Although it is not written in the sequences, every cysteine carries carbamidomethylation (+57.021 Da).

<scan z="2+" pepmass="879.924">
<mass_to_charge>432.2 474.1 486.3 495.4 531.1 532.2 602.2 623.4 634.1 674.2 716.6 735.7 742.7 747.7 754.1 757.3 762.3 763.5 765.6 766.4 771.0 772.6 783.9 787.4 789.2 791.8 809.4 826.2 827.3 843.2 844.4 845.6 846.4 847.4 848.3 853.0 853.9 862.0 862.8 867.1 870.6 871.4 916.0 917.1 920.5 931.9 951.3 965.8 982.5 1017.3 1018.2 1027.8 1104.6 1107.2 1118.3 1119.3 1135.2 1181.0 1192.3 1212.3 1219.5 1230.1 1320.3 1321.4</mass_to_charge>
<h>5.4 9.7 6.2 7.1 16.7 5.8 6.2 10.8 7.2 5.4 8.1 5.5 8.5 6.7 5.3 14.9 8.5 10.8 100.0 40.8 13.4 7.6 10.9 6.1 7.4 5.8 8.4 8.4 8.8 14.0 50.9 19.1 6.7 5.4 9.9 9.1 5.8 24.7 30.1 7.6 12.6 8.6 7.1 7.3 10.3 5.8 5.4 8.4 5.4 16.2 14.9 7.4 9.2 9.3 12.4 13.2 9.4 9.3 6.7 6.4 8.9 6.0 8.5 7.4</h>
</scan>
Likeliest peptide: EVPLTTTTEANAGPDDK
Match confidence: very high
Competing matches: none close
Modifications: none; Backbone bonds with an ion: 9 of 16; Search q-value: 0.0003; Species: Ceratopteris richardii
Fragment ions: 765.6 [y15(2+)]; 531.1 [y5]; 1017.3 [y10]; 843.2 [b8]; 870.6 [p-H2O(2+)]; 1118.3 [y11]; 474.1 [y4]; 1219.5 [y12]; 602.2 [y6]; 787.4 [y8]; 532.2 [y5 isotope]

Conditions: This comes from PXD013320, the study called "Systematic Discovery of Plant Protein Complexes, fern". The analysed material came from Ceratopteris richardii. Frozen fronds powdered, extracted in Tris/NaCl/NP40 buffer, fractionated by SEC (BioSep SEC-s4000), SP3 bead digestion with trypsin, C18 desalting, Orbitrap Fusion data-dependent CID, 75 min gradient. Conditions of this sample: run type: fraction series; material: frond extract; extract: native extract, size exclusion chromatography. Peptides were produced with trypsin as the protease. The instrument was Orbitrap Fusion. MS2 resolution: low (0.5 m/z tolerance).